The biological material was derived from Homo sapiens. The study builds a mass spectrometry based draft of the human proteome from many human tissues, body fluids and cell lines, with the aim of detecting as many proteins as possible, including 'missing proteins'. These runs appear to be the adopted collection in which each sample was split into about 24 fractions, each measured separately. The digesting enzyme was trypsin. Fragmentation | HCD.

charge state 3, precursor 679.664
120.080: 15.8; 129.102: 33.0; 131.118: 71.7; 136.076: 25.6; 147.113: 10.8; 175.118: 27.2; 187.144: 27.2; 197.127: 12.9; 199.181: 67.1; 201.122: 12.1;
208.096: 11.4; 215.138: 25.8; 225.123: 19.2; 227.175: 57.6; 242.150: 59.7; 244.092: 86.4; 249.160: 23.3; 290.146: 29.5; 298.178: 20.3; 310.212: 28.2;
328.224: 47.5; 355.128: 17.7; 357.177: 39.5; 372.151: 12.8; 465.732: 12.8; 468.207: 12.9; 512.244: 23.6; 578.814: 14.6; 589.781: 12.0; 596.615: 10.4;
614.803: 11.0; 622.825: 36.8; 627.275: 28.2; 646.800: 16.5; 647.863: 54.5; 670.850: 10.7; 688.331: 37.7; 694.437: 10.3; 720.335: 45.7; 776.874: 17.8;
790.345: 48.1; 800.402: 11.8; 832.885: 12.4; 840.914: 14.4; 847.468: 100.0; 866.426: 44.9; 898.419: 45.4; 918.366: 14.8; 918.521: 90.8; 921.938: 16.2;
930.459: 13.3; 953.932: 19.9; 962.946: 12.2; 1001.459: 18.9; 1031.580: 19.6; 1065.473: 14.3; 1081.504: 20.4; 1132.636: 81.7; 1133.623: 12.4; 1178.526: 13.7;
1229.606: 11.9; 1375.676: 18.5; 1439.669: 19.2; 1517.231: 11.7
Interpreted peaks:
m/z 120.080: immonium F
m/z 136.076: immonium Y
m/z 175.118: y1+
m/z 225.123: b2-NH3+
m/z 242.150: b2+
m/z 357.177: b3+
m/z 372.151: int(QDQ)
m/z 468.207: b4-NH3+
m/z 512.244: y4+
m/z 589.781: y9++
m/z 614.803: y10-CH4SO++
m/z 627.275: y5+
m/z 646.800: y10++
m/z 720.335: y11++
m/z 776.874: y12++
m/z 790.345: y6+
m/z 840.914: y13++
m/z 866.426: y14-CH4SO++
m/z 898.419: y14++
m/z 953.932: y15-NH3++
m/z 1065.473: y8+
m/z 1439.669: y11+
Assignment: LQDQIFNLM(ox)KYDSYSR
Certainty: 99%
Mods: oxidation on M9 | Share of listed intensity explained: 31% | Bond coverage: 11 of 15 | Species: Homo sapiens